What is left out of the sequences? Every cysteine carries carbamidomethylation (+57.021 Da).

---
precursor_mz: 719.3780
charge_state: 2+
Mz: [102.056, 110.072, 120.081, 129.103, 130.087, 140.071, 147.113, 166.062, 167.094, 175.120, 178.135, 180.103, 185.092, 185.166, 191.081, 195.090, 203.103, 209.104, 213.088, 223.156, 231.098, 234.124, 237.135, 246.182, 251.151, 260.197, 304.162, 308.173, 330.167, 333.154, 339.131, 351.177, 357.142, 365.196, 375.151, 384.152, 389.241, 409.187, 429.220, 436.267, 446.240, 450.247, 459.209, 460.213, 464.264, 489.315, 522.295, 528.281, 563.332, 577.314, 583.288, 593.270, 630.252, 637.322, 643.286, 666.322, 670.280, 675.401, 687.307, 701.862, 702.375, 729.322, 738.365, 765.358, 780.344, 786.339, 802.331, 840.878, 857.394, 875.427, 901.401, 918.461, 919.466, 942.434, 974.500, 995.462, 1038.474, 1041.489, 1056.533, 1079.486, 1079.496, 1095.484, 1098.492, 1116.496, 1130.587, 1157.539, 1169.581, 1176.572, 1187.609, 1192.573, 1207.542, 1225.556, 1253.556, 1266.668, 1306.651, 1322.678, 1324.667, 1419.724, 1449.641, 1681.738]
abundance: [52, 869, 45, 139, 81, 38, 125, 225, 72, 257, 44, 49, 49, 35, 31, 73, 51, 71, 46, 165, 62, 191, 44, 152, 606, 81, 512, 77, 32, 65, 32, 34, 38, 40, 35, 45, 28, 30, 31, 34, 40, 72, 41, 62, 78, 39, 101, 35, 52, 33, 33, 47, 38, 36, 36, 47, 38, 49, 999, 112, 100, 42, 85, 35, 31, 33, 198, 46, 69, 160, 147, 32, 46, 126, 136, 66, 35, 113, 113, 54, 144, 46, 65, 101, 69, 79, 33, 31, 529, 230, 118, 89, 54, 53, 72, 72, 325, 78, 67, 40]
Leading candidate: LHGGVVHTDFEVK (99%)
Modifications: none; Molecular formula: C65H100N18O19; Calculated mass: 1436.7412 Da; Precursor error: +0.2 ppm; Cleavages seen: 11 of 12; From protein: Zeta-carotene-forming phytoene desaturase (carA2, A0ABY3YWC2); Residues: 230-242; Residues the ladder does not order: F10-E11
Fragment ions:
ion	m/z
y1	147.113
y2	246.182
y4	522.295
y5	637.322
y6	738.365
y7	875.427
y8	974.500
y10	1130.587
y11	1187.609
y12	1324.667
b2	251.151
b3	308.173
b4	365.196
b5	464.264
b6	563.332
b11	1192.573
y1-18	129.103
y1-17	130.087
y9-17	1056.533
y9-18(2+)	528.281
y12-18	1306.651
a2	223.156
a5	436.267
int. HGGV	351.177
imm. E	102.056
imm. H	110.072
imm. F	120.081

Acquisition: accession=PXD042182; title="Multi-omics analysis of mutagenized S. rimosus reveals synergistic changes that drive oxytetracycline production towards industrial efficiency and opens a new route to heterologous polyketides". Taxon: Streptomyces rimosus subsp. rimosus. Sample conditions: material: cells. Digested with trypsin. Instrument | Q Exactive HF. These are deconvoluted peaks, so an ion of higher charge, the precursor included, can appear at its 1+ m/z.